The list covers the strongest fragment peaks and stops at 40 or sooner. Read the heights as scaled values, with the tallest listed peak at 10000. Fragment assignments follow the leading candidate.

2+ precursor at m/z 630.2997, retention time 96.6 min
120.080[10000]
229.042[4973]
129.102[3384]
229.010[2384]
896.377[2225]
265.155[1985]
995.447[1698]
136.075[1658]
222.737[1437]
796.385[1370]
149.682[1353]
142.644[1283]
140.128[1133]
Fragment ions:
ion	m/z
y(2) +FV	265.16
b(7)	896.38
b(8) +V	995.45
Imm-F	120.08
Suggested sequence: KNFDFEDVFV (confidence 60%)
Neutral mass: 1258.585 Da

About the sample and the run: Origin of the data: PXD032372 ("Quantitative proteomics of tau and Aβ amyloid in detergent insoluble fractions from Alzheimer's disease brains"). The biological material was derived from Homo sapiens. Sample conditions: material: frontal cortex; clinical group: Alzheimer's disease. Protein digestion was performed with Lys-N. Fragmentation: HCD; instrument: Orbitrap Eclipse.